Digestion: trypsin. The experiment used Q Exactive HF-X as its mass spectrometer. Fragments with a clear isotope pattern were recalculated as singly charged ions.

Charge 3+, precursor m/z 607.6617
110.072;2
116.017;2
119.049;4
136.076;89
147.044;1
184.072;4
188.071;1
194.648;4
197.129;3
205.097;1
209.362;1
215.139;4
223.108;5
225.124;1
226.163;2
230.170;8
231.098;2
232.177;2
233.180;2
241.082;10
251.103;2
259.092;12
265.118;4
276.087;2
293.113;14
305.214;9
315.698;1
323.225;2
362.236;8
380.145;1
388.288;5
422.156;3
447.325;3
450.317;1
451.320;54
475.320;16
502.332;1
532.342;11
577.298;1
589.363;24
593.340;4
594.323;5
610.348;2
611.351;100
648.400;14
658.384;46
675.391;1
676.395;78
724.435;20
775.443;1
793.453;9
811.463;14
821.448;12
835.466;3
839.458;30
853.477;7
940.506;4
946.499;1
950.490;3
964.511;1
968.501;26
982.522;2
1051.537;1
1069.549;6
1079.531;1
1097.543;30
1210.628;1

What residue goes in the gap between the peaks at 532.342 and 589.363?
The gap equals 57.021 and corresponds to glycine (G), which has a residue mass of 57.021.

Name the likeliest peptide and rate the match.
(+304.21)-GLGGSYEELC(+57.02)K(+304.21)
Estimated confidence: 99%

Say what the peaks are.
611.351 y2
136.076 immonium Y
676.395 b5
451.320 y1
658.384 b5-H2O
839.458 b6
1097.543 b8
968.501 b7
589.363 b4
724.435 y3
475.320 b2
648.400 a5
811.463 a6
293.113 int YE
821.448 b6-H2O
259.092 int EE
532.342 b3
241.082 int EE-H2O
305.214 whole tag
362.236 b1
853.477 y4
1069.549 a8
594.323 y2-NH3
223.108 int SY-CO
940.506 a7
593.340 y2-H2O
265.118 int YE-CO
835.466 y4-H2O
950.490 b7-H2O
447.325 a2
422.156 int YEE
231.098 int EE-CO
982.522 y5
251.103 int SY
226.163 y1++
1079.531 b8-H2O
1210.628 b9
380.145 int SYE
964.511 y5-H2O

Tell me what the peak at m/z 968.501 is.
That's b7 at m/z 968.501, in other words the first 7 residues (GLGGSYE), charge 1+.